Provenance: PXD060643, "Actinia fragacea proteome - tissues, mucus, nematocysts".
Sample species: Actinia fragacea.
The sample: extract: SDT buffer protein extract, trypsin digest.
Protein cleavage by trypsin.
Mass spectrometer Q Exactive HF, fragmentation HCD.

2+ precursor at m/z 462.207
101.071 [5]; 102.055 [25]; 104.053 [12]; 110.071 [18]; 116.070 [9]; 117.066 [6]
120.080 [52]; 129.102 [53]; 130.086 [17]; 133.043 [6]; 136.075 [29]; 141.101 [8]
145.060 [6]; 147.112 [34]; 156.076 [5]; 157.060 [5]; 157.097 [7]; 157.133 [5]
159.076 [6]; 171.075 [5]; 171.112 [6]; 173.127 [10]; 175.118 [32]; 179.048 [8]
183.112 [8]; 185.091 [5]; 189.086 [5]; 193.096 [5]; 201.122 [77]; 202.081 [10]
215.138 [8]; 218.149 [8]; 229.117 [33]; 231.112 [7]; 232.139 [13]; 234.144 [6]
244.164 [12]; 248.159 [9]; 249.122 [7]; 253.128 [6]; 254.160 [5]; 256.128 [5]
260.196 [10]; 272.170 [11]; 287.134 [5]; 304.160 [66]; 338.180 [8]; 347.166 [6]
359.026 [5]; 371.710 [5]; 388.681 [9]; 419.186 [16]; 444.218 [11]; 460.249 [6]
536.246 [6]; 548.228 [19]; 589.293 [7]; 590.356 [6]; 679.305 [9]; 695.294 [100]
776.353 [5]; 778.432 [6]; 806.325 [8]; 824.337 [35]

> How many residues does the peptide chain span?
7 residues long.

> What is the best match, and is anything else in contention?
- VEFEDER: near certain, 99%

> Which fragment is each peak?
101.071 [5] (?); 102.055 [25] (imm. E); 104.053 [12] (?); 110.071 [18] (?); 116.070 [9] (?); 117.066 [6] (?)
120.080 [52] (imm. F); 129.102 [53] (?); 130.086 [17] (?); 133.043 [6] (?); 136.075 [29] (?); 141.101 [8] (?)
145.060 [6] (?); 147.112 [34] (?); 156.076 [5] (?); 157.060 [5] (?); 157.097 [7] (?); 157.133 [5] (?)
159.076 [6] (?); 171.075 [5] (?); 171.112 [6] (?); 173.127 [10] (?); 175.118 [32] (y1); 179.048 [8] (?)
183.112 [8] (?); 185.091 [5] (?); 189.086 [5] (?); 193.096 [5] (?); 201.122 [77] (a2); 202.081 [10] (?)
215.138 [8] (?); 218.149 [8] (?); 229.117 [33] (b2); 231.112 [7] (?); 232.139 [13] (?); 234.144 [6] (?)
244.164 [12] (?); 248.159 [9] (?); 249.122 [7] (?); 253.128 [6] (?); 254.160 [5] (?); 256.128 [5] (?)
260.196 [10] (?); 272.170 [11] (?); 287.134 [5] (y2-NH3); 304.160 [66] (y2); 338.180 [8] (?); 347.166 [6] (?)
359.026 [5] (?); 371.710 [5] (?); 388.681 [9] (?); 419.186 [16] (y3); 444.218 [11] (?); 460.249 [6] (?)
536.246 [6] (?); 548.228 [19] (y4); 589.293 [7] (?); 590.356 [6] (?); 679.305 [9] (?); 695.294 [100] (y5)
776.353 [5] (?); 778.432 [6] (?); 806.325 [8] (y6-H2O); 824.337 [35] (y6)

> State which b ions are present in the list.
b2.

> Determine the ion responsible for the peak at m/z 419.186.
The peak at m/z 419.186 is assigned to y3, which represents the last 3 residues (DER), charge 1+.

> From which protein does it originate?
Serine-arginine protein 55-like (LOC116306158, A0A6P8IXE9, Actinia tenebrosa), residues 45 to 51.